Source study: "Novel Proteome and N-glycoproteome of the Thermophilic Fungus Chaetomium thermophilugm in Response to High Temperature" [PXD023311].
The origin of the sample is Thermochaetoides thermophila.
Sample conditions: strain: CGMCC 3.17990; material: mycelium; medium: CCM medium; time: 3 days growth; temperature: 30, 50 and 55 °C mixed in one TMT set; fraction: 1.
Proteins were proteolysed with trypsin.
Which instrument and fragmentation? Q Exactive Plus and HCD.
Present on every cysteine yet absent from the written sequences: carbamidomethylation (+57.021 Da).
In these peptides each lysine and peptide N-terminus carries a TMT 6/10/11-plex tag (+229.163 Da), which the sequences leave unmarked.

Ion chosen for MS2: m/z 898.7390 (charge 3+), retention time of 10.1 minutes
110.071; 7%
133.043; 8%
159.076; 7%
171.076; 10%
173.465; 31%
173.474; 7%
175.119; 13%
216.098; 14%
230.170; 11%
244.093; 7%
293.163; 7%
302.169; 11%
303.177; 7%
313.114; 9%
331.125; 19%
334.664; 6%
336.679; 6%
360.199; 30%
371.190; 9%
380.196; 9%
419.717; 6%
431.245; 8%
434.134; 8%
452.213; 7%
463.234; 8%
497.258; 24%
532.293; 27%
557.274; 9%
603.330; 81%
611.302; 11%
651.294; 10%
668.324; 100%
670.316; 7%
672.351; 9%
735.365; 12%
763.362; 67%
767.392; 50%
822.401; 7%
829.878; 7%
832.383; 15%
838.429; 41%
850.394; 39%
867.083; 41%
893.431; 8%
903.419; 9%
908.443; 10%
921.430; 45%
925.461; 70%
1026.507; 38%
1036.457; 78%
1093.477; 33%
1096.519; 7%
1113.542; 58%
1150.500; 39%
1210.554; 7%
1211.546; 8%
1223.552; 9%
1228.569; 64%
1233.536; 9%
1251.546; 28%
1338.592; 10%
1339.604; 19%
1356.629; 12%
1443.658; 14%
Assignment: SNTACSADGGTSQDSTSAVGNHGQR (confident, 99%)
Molecular formula: C100[13C]4H169N36[15N]O45S
Precursor error: +2.0 ppm
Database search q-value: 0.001
Protein match: BZIP domain-containing protein (CTHT_0003600, G0RZN5)
Organism: Chaetomium thermophilum
Annotation:
y1 +R 175.119
y2 +Q 303.177
y3 +G 360.199
y4 +H 497.258
y5 +N 611.302
y6 +G 668.324
y6 2+ 334.664
y7 +V 767.392
y8 +A 838.429
y8 2+ 419.717
y9 +S 925.461
y9 2+ 463.234
y10 +T 1026.507
y11 +S 1113.542
y11 2+ 557.274
y12 +D 1228.569
y13 +Q 1356.629
y14 +S 1443.658
y17 2+ +GGT 829.878
b2 +SN 431.245
b3 +T 532.293
b4 +A 603.330
b5 +C 763.362
b6 +S 850.394
b7 +A 921.430
b8 +D 1036.457
b9 +G 1093.477
b10 +G 1150.500
b11 +T 1251.546
b12 +S 1338.592
y6-NH3 651.294
y11-NH3 1096.519
y12-H2O 1210.554
y12-NH3 1211.546
y13-NH3 1339.604
b6-H2O 832.383
b7-H2O 903.419
b11-H2O 1233.536
a5 735.365
a6 822.401
a7 893.431
a11 1223.552
SA internal 159.076
NT internal 216.098
QD internal 244.093
SQD-H2O internal 313.114
SQD internal 331.125
CSAD internal 434.134
Imm-H 110.071
Imm-C(cam) 133.043
whole tag 230.170